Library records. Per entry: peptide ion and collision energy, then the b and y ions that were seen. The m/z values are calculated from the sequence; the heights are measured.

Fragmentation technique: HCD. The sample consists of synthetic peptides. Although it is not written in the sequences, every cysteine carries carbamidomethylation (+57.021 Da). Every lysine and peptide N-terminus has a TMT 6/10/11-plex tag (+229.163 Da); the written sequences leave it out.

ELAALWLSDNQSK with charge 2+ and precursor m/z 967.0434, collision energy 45
359.213 <100>[b1]  376.276 <16>[y1]  463.308 <16>[y2]
472.297 <65>[b2]  543.334 <87>[b3]  591.366 <4>[y3]
614.371 <70>[b4]  705.409 <7>[y4]  727.455 <21>[b5]
820.436 <2>[y5]  907.468 <3>[y6]  913.534 <2>[b6]
1020.552 <1>[y7]

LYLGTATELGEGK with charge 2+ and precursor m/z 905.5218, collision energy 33
343.254 <100>[b1]  376.276 <23>[y1]  433.297 <75>[y2]
506.318 <97>[b2]  562.340 <15>[y3]  676.423 <24>[b4]
732.445 <38>[y5]  777.471 <28>[b5]  848.508 <23>[b6]
861.488 <20>[y6]  949.556 <13>[b7]  962.536 <27>[y7]
1033.573 <24>[y8]  1078.598 <23>[b8]  1134.620 <12>[y9]
1191.642 <57>[y10]  1248.704 <6>[b10]  1304.726 <21>[y11]
1377.746 <10>[b11]  1434.768 <3>[b12]  1467.789 <23>[y12]

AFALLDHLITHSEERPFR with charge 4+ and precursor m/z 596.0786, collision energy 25
499.287 <33>[b7(2+)]  507.936 <67>[y12(3+)]  555.829 <33>[b8(2+)]
636.328 <100>[y10(2+)]  692.870 <67>[y11(2+)]  860.508 <33>[b6]

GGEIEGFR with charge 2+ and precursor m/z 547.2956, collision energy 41
175.119 <65>[y1]  287.192 <7>[b1]  322.187 <5>[y2]
344.213 <8>[b2]  379.209 <66>[y3]  473.256 <100>[b3]
508.251 <7>[y4]  586.340 <45>[b4]  621.336 <25>[y5]
715.382 <42>[b5]  750.378 <2>[y6]  772.404 <49>[b6]
807.400 <9>[y7]

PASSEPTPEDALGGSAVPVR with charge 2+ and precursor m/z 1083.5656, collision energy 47
175.119 <100>[y1]  274.187 <5>[y2]  327.223 <8>[b1]
371.240 <59>[y3]  398.260 <71>[b2]  470.309 <13>[y4]
485.292 <67>[b3]  541.346 <11>[y5]  572.324 <40>[b4]
628.378 <8>[y6]  685.399 <6>[y7]  701.367 <56>[b5]
742.421 <7>[y8]  798.419 <10>[b6]  899.467 <21>[b7]
926.542 <53>[y10]  1041.569 <5>[y11]  1240.589 <4>[b10]
1267.664 <7>[y13]  1465.765 <3>[y15]

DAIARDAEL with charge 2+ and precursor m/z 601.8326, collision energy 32
132.102 <7>[y1]  261.145 <4>[y2]  345.197 <45>[b1]
378.732 <27>[b5(2+)]  416.234 <15>[b2]  436.245 <81>[b6(2+)]
471.764 <14>[b7(2+)]  529.318 <35>[b3]  536.285 <100>[b8(2+)]
600.355 <19>[b4]  603.310 <4>[y5]  674.347 <9>[y6]
787.431 <8>[y7]  858.468 <32>[y8]

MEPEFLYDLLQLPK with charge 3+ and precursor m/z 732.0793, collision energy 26
237.168 <4>[y2(2+)]  293.710 <1>[y3(2+)]  376.276 <4>[y1]
473.328 <100>[y2]  490.253 <3>[b2]  586.413 <19>[y3]
714.471 <19>[y4]  716.349 <6>[b4]  827.555 <5>[y5]
863.417 <16>[b5]  976.501 <16>[b6]  1139.564 <4>[b7]
1254.591 <23>[b8]  1367.675 <8>[b9]  1480.760 <4>[b10]

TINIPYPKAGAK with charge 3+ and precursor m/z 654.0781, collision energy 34
331.218 <17>[b1]  444.302 <17>[b2]  504.334 <17>[y3]
515.345 <83>[y6(2+)]  558.345 <42>[b3]  575.371 <17>[y4]
645.403 <100>[y8(2+)]  671.429 <50>[b4]  693.431 <8>[b8(2+)]
701.945 <8>[y9(2+)]  758.966 <8>[y10(2+)]  931.545 <8>[b6]
1029.682 <8>[y6]

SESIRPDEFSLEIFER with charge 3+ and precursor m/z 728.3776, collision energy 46
175.119 <100>[y1]  226.119 <6>[y3(2+)]  304.162 <10>[y2]
317.202 <17>[b1]  401.735 <12>[b5(2+)]  446.245 <46>[b2]
447.240 <5>[y7(2+)]  450.261 <2>[b6(2+)]  451.230 <15>[y3]
507.775 <50>[b7(2+)]  533.277 <75>[b3]  564.314 <29>[y4]
572.296 <19>[b8(2+)]  645.830 <12>[b9(2+)]  646.361 <22>[b4]
689.346 <32>[b10(2+)]  693.357 <11>[y5]  745.888 <12>[b11(2+)]
769.386 <1>[y12(2+)]  802.462 <3>[b5]  806.441 <7>[y6]
810.409 <20>[b12(2+)]  893.473 <14>[y7]  1014.542 <5>[b7]
1040.541 <10>[y8]  1143.584 <1>[b8]  1169.584 <15>[y9]
1284.611 <5>[y10]  1377.685 <2>[b10]  1381.663 <17>[y11]
1490.769 <2>[b11]  1619.811 <2>[b12]

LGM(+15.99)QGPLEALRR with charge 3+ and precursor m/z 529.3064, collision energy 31
166.114 <3>[y2(2+)]  175.119 <100>[y1]  222.656 <1>[y3(2+)]
258.174 <80>[y4(2+)]  322.696 <9>[y5(2+)]  331.220 <6>[y2]
343.254 <18>[b1]  400.276 <22>[b2]  427.764 <44>[y7(2+)]
444.304 <8>[y3]  456.275 <36>[y8(2+)]  520.304 <15>[y9(2+)]
547.311 <33>[b3]  593.822 <3>[y10(2+)]  622.332 <16>[y11(2+)]
644.384 <25>[y5]  706.400 <64>[b11(2+)]  732.391 <61>[b5]
757.468 <13>[y6]  854.521 <18>[y7]  911.542 <5>[y8]
942.528 <4>[b7]  1071.571 <12>[b8]

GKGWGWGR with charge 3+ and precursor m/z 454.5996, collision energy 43
175.119 <100>[y1]  232.140 <31>[y2]  287.192 <16>[b1]
322.728 <5>[b2(2+)]  351.239 <21>[b3(2+)]  418.220 <13>[y3]
444.279 <32>[b4(2+)]  472.790 <58>[b5(2+)]  475.241 <32>[y4]
538.304 <7>[y7(2+)]  565.829 <7>[b6(2+)]  661.320 <8>[y5]
718.342 <23>[y6]

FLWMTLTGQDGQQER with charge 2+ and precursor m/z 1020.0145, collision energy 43
175.119 <36>[y1]  304.162 <5>[y2]  377.239 <100>[b1]
432.220 <3>[y3]  490.323 <45>[b2]  560.279 <1>[y4]
617.300 <43>[y5]  676.402 <15>[b3]  732.327 <2>[y6]
807.443 <8>[b4]  908.490 <4>[b5]  917.407 <2>[y8]
1018.455 <2>[y9]  1131.539 <1>[y10]  1232.587 <1>[y11]
1363.627 <1>[y12]